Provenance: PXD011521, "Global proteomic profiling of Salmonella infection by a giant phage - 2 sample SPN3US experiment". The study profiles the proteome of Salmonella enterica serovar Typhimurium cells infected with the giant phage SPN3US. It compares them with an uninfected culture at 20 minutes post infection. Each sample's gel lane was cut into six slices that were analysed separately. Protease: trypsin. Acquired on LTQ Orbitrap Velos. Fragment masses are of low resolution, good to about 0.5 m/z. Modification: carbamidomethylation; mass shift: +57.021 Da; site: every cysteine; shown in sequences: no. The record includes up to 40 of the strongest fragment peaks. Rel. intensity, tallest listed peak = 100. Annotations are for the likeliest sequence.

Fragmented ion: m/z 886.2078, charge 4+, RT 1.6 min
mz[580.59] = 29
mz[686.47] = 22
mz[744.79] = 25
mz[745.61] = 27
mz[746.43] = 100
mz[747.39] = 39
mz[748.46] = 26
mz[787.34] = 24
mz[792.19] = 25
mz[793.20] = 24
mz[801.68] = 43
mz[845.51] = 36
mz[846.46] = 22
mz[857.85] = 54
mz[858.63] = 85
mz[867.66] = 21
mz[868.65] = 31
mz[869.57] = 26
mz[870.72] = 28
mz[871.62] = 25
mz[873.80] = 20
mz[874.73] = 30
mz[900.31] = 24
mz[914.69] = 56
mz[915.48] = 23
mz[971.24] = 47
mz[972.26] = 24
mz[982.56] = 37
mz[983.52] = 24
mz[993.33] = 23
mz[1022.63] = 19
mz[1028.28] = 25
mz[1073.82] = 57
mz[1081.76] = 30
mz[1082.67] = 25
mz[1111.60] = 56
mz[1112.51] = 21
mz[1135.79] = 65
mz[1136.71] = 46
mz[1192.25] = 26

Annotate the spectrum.
746.43 → y7
845.51 → y8
982.56 → y9
792.19 → y15++
914.69 → y17++
971.24 → y18++
1135.79 → y21++
1192.25 → y22++
1073.82 → y30+++
1111.60 → y31+++
1022.63 → b10
580.59 → b11++
801.68 → b15++
1081.76 → b20++
857.85 → y16++ or b16++
747.39 → y7 13C
846.46 → y8 13C
983.52 → y9 13C

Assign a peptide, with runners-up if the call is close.
LPLGNATQVQHLSELLNMSDVVSLHVPENASTK (99%)

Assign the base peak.
At m/z 746.43 the ion is y7, which denotes the last 7 residues (PENASTK), charge 1+.